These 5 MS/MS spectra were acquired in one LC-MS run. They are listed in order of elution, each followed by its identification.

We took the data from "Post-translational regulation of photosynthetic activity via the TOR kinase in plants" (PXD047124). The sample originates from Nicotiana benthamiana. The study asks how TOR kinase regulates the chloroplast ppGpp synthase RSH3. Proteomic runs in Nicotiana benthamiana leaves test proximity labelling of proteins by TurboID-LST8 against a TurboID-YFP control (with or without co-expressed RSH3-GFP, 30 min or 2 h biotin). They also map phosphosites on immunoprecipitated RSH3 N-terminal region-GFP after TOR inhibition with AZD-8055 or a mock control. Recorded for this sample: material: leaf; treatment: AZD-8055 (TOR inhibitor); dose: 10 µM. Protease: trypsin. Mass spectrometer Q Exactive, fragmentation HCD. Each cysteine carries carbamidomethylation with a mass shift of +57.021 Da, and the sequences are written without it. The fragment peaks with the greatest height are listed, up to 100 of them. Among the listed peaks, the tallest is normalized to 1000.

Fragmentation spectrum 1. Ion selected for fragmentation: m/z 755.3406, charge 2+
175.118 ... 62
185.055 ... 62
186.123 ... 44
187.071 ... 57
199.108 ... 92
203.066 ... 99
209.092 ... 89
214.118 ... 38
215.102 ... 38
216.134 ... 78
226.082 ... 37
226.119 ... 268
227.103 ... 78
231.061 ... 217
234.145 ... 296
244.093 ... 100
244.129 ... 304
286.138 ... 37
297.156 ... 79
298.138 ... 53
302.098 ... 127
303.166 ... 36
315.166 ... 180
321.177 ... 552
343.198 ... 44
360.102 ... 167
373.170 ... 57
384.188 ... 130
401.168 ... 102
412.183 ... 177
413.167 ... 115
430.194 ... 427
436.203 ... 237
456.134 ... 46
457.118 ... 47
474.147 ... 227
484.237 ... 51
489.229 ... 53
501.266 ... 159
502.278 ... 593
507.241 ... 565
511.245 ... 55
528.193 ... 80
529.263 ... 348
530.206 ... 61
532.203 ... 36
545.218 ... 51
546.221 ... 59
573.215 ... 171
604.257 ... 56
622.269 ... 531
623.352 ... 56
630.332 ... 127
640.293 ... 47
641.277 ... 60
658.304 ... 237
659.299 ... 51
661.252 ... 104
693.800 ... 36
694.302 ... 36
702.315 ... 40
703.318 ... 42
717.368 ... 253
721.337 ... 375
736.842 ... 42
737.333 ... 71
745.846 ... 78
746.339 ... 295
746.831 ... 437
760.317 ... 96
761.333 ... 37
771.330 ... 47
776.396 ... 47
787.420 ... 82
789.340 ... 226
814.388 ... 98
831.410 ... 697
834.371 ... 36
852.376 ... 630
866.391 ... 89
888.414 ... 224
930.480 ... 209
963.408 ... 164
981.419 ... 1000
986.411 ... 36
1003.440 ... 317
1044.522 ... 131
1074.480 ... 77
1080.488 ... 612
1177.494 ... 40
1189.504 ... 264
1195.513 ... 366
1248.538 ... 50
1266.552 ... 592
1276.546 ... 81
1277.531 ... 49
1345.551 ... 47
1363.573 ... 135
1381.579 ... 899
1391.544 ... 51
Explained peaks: 234.145 = y(2) +SK | 321.177 = y(3) +S | 436.203 = y(4) +D | 507.241 = y(5) +A | 622.269 = y(6) +D | 721.337 = y(7) +V | 852.376 = y(8) +M | 981.419 = y(9) +E | 1080.488 = y(10) +V | 1195.513 = y(11) +D | 1266.552 = y(12) +A | 1381.579 = y(13) +D | 244.129 = b(2) +KD | 315.166 = b(3) +A | 430.194 = b(4) +D | 529.263 = b(5) +V | 658.304 = b(6) +E | 789.340 = b(7) +M | 888.414 = b(8) +V | 1003.440 = b(9) +D | 1074.480 = b(10) +A | 1189.504 = b(11) +D | 1276.546 = b(12) +S | 1363.573 = b(13) +S | 303.166 = y(3)-18 | 489.229 = y(5)-18 | 604.257 = y(6)-18 | 834.371 = y(8)-18 | 963.408 = y(9)-18 | 1177.494 = y(11)-18 | 1248.538 = y(12)-18 | 226.119 = b(2)-18 | 227.103 = b(2)-17 | 297.156 = b(3)-18 | 298.138 = b(3)-17 | 412.183 = b(4)-18 | 413.167 = b(4)-17 | 640.293 = b(6)-18 | 641.277 = b(6)-17 | 771.330 = b(7)-18 | 986.411 = b(9)-17 | 1345.551 = b(13)-18 | 216.134 = a(2) | 501.266 = a(5) | 746.339 = prec-18^2 | 746.831 = prec-17^2 | 185.055 = internal DS-18 | 187.071 = internal DA | 203.066 = internal DS | 215.102 = internal DV | 286.138 = internal ADV | 302.098 = internal DAD | 401.168 = internal DADV
Possible sequences:
  KDADVEMVDADSSK: high, 99%
Calculated monoisotopic mass: 1508.6665 Da
Share of listed intensity explained: 71%
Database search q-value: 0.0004

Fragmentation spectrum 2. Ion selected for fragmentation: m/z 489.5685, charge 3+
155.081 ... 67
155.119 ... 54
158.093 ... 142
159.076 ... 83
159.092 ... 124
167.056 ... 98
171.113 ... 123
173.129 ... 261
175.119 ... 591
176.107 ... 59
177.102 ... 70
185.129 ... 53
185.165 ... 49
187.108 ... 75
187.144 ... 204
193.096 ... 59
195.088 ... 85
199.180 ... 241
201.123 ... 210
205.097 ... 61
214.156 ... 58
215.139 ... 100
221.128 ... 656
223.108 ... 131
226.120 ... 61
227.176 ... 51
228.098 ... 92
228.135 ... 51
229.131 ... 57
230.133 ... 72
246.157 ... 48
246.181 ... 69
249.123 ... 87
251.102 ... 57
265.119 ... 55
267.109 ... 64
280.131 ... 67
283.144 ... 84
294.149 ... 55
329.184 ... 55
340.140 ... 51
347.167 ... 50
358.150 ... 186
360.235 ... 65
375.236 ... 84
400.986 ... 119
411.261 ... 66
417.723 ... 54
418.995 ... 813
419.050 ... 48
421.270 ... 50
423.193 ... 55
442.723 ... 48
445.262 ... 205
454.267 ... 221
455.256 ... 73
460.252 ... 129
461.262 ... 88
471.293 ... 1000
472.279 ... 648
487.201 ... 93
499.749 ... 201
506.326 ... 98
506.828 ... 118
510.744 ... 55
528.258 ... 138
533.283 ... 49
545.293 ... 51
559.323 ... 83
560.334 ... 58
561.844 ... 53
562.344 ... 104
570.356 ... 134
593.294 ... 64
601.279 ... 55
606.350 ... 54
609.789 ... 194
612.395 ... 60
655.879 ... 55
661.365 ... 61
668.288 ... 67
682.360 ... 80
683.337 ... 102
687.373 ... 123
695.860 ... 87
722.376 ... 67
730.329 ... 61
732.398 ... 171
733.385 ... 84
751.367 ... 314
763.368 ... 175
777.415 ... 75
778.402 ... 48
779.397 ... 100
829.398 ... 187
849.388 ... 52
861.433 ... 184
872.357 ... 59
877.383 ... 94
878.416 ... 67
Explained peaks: 246.181 = y(2) +VK | 560.334 = y(5) +VNT | 732.398 = y(7) +GD | 861.433 = y(8) +E | 499.749 = y(9)^2 +H | 528.258 = y(10)^2 +G | 609.789 = y(11)^2 +Y | 683.337 = y(12)^2 +F | 249.123 = b(2) +TF | 329.184 = y(6)-18^2 | 601.279 = y(11)-17^2 | 221.128 = a(2)
Possible sequences:
  TFYGHEGDVNTVK: high, 99%
Calculated monoisotopic mass: 1465.6838 Da
Share of listed intensity explained: 16%
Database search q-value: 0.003

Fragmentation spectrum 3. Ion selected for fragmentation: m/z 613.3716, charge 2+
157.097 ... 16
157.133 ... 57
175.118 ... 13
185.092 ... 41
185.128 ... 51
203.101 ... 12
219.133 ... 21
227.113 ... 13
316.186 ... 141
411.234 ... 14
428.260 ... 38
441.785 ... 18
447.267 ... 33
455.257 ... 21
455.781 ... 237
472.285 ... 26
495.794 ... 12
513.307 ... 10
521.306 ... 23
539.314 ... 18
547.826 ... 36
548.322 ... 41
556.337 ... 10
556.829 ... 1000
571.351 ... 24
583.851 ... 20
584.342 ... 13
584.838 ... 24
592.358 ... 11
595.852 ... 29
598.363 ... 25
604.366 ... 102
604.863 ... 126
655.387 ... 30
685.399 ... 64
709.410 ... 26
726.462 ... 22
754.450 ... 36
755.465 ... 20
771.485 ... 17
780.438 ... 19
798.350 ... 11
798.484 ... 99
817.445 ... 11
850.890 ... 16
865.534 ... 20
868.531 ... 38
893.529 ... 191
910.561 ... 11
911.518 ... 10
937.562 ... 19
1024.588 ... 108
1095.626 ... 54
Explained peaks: 219.133 = y(2) +SI | 316.186 = y(3) +P | 472.285 = y(4) +R | 571.351 = y(5) +V | 685.399 = y(6) +N | 798.484 = y(7) +L | 521.306 = y(9)^2 +SR | 556.829 = y(10)^2 +A | 185.128 = b(2) +LA | 428.260 = b(4) +SR | 655.387 = b(6) +LN | 754.450 = b(7) +V | 910.561 = b(8) +R | 455.781 = b(8)^2 | 547.826 = b(10)^2 +PS | 455.257 = y(4)-17 | 937.562 = y(8)-17 | 1024.588 = y(9)-17 | 1095.626 = y(10)-17 | 548.322 = y(10)-17^2 | 411.234 = b(4)-17 | 893.529 = b(8)-17 | 447.267 = b(8)-17^2 | 495.794 = b(9)-17^2 | 539.314 = b(10)-17^2 | 157.133 = a(2) | 726.462 = a(7) | 604.366 = prec-18^2 | 604.863 = prec-17^2 | 157.097 = internal PS-28 | 185.092 = internal PS
Possible sequences:
  LASRLNVRPSI: high, 99%
Calculated monoisotopic mass: 1224.7303 Da
Share of listed intensity explained: 87%
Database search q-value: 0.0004

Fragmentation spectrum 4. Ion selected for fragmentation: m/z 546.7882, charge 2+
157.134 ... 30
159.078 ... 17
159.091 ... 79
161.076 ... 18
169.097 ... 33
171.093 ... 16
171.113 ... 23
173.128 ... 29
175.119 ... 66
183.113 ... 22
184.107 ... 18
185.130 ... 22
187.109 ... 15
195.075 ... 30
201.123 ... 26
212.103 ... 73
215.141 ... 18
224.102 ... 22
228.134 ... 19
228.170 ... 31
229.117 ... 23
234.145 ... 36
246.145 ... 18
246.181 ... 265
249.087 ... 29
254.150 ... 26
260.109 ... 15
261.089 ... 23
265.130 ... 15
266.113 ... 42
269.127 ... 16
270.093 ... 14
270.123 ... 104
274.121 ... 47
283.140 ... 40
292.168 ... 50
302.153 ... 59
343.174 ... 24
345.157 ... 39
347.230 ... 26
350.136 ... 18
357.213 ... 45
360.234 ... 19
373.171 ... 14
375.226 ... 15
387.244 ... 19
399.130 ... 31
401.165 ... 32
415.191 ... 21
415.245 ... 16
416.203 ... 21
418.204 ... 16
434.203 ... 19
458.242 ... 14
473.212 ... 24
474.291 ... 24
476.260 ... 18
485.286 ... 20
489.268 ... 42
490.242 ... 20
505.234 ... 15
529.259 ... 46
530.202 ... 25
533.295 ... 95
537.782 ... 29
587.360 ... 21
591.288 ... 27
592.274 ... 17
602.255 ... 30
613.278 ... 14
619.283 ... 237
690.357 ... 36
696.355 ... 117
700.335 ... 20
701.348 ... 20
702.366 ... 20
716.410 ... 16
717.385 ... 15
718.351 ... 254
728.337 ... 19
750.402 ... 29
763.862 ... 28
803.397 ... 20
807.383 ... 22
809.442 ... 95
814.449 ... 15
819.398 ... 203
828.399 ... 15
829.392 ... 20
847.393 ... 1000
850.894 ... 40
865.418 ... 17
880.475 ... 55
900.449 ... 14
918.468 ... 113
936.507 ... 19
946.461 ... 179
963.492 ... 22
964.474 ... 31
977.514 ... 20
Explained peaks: 246.181 = y(2) +VK | 375.226 = y(3) +E | 474.291 = y(4) +V | 750.402 = y(6) +FE | 343.174 = b(3) +(+42.01)-GSR | 490.242 = b(4) +F | 619.283 = b(5) +E | 718.351 = b(6) +V | 847.393 = b(7) +E | 946.461 = b(8) +V | 228.170 = y(2)-18 | 357.213 = y(3)-18 | 473.212 = b(4)-17 | 602.255 = b(5)-17 | 700.335 = b(6)-18 | 415.191 = b(7)-18^2 | 159.078 = a(2) | 591.288 = a(5) | 690.357 = a(6) | 819.398 = a(7) | 918.468 = a(8) | 537.782 = prec-18^2 | 201.123 = internal EV-28 | 229.117 = internal EV
Possible sequences:
  (+42.01)-GSRFEVEVK: high, 99%
Calculated monoisotopic mass: 1091.5611 Da
Share of listed intensity explained: 54%
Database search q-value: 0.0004

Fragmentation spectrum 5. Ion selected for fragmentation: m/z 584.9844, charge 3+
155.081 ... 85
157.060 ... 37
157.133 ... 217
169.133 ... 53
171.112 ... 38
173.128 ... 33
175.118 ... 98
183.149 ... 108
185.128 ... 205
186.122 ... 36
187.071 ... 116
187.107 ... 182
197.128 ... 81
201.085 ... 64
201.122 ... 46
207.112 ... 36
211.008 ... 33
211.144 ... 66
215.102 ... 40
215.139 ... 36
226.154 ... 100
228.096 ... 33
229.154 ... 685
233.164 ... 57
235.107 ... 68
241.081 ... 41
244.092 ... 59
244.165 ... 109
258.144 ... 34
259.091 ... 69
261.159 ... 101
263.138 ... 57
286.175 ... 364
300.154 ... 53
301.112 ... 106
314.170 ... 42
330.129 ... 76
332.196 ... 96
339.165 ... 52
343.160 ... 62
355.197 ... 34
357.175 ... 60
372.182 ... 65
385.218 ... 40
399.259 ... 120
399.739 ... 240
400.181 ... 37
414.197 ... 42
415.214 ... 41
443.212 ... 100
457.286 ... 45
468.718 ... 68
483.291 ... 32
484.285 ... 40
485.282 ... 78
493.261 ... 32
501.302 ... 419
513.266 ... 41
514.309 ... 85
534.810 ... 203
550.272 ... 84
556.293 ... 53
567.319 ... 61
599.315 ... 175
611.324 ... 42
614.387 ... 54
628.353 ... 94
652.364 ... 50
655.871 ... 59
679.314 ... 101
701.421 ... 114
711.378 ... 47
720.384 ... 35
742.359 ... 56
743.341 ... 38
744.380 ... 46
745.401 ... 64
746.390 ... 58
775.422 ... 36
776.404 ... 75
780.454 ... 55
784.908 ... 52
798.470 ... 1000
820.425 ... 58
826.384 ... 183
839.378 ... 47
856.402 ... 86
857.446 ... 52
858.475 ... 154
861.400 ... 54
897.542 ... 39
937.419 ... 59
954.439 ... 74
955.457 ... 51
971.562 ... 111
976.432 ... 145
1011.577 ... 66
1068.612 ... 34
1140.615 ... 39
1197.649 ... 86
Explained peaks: 501.302 = y(4) | 614.387 = y(5) +L | 701.421 = y(6) +S | 798.470 = y(7) +P | 399.739 = y(7)^2 | 897.542 = y(8) +V | 1011.577 = y(9) +N | 1140.615 = y(10) +E | 1197.649 = y(11) +G | 655.871 = y(12)^2 +L | 720.384 = y(13)^2 +E | 784.908 = y(14)^2 +E | 820.425 = y(15)^2 +A | 185.128 = b(2) +LA | 314.170 = b(3) +E | 443.212 = b(4) +E | 556.293 = b(5) +L | 742.359 = b(7) +GE | 856.402 = b(8) +N | 955.457 = b(9) +V | 258.144 = y(2)-18 | 483.291 = y(4)-18 | 484.285 = y(4)-17 | 780.454 = y(7)-18 | 711.378 = y(13)-18^2 | 776.404 = y(14)-17^2 | 839.378 = b(8)-17 | 157.133 = a(2) | 286.175 = a(3) | 415.214 = a(4) | 300.154 = internal ELG | 301.112 = internal GEN | 330.129 = internal AEE | 343.160 = internal ENV | 355.197 = internal PKE | 400.181 = internal GENV | 414.197 = internal LGEN | 652.364 = internal PSLPKE
Possible sequences:
  LAEELGENVPSLPKEK: high, 99%
Calculated monoisotopic mass: 1751.9305 Da
Share of listed intensity explained: 45%
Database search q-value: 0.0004